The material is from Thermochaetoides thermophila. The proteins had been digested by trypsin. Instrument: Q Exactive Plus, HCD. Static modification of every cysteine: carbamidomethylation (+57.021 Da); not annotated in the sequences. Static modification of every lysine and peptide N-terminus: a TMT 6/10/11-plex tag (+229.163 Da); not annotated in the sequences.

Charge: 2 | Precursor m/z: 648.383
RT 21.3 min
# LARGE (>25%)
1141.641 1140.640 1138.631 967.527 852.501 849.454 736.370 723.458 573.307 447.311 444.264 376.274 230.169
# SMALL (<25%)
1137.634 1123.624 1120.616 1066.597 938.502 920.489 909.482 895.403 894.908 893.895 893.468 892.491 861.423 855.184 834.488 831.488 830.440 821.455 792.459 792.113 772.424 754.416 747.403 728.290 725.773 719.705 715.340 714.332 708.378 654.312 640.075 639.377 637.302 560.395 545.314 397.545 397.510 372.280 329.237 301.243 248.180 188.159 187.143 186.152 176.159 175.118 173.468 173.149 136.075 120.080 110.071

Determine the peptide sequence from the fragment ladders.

In neutral form, the 2+ precursor at m/z 648.383 has a mass of 1294.751 Da.

y series, C-terminal residue first, counted from water plus a proton (19.018):
y1 376.274: +357.256 = K(+229.16)
y2 447.311: +71.037 = A
y3 560.395: +113.084 = L/I
y4 723.458: +163.063 = Y
y5 852.501: +129.043 = E
y6 967.527: +115.026 = D
Whole peptide (MH+) minus the last y ion: 328.23 = V with the terminal +229.16

b ions, from the N-terminus, starting at a proton (1.007):
b1 329.237: +328.230 = V with the terminal +229.16
b2 444.264: +115.027 = D
b3 573.307: +129.043 = E
b4 736.370: +163.063 = Y
b5 849.454: +113.084 = L/I
b6 920.489: +71.035 = A
Step from the last b ion to MH+ less water: 357.26 = K(+229.16)

The peptide comes out as VDEYLAK, calculated mass 1294.754 Da. The mass differences alone cannot distinguish L from I.

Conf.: firm
Annotated peaks:
* 376.274 = y(1)
* 447.311 = y(2)
* 560.395 = y(3)
* 723.458 = y(4)
* 852.501 = y(5)
* 967.527 = y(6)
* 329.237 = b(1)
* 444.264 = b(2)
* 573.307 = b(3)
* 736.370 = b(4)
* 849.454 = b(5)
* 920.489 = b(6)
* 834.488 = y(5)-H2O
* 301.243 = a(1)
* 545.314 = a(3)
* 708.378 = a(4)
* 821.455 = a(5)
* 892.491 = a(6)
* 639.377 = parent-H2O^2
* 136.075 = imm(Y)
* 230.169 = tag ion